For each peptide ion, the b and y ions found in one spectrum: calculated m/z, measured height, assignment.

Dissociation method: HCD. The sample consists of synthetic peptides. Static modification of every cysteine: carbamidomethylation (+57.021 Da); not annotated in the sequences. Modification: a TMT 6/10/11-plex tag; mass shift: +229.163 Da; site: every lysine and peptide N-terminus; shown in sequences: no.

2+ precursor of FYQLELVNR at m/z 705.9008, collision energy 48
175.119/840 <y1>
289.162/170 <y2>
377.239/740 <b1>
388.230/100 <y3>
501.314/290 <y4>
540.302/560 <b2>
630.357/60 <y5>
668.361/1000 <b3>
743.441/50 <y6>
781.445/330 <b4>
871.500/40 <y7>
910.487/390 <b5>
1023.571/40 <b6>
1034.563/60 <y8>

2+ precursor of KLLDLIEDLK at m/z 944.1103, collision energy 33
376.276/290 <y1>
489.360/1000 <y2>
521.357/10 <b5²⁺>
577.899/20 <b6²⁺>
587.428/240 <b1>
604.387/150 <y3>
642.421/20 <b7²⁺>
699.934/140 <b8²⁺>
733.429/120 <y4>
756.476/30 <b9²⁺>
813.596/110 <b3>
846.513/60 <y5>
928.623/580 <b4>
959.597/440 <y6>
1041.707/80 <b5>
1074.624/70 <y7>
1154.791/70 <b6>
1187.708/60 <y8>
1283.834/60 <b7>
1300.792/80 <y9>
1398.861/290 <b8>
1511.945/50 <b9>

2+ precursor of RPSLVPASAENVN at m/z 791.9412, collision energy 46
133.061/430 <y1>
232.129/120 <y2>
386.271/720 <b1>
440.284/750 <b6²⁺>
475.803/780 <b7²⁺>
483.324/20 <b2>
519.319/1000 <b8²⁺>
554.837/340 <b9²⁺>
570.356/100 <b3>
619.359/190 <b10²⁺>
676.380/50 <b11²⁺>
683.440/420 <b4>
782.509/520 <b5>
879.561/20 <b6>
950.598/80 <b7>
1037.630/80 <b8>
1108.668/50 <b9>
1237.710/50 <b10>
1351.753/20 <b11>

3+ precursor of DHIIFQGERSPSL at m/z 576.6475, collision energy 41
110.071/120 <imm. H>
132.102/20 <y1>
219.134/20 <y2>
241.632/100 <b2²⁺>
298.174/90 <b3²⁺>
316.187/50 <y3>
345.197/220 <b1>
354.716/30 <b4²⁺>
403.219/20 <y4>
482.256/1000 <b2>
559.320/40 <y5>
595.340/310 <b3>
708.424/60 <b4>
745.384/170 <y7>
873.442/90 <y8>
1020.511/170 <y9>
1133.595/30 <y10>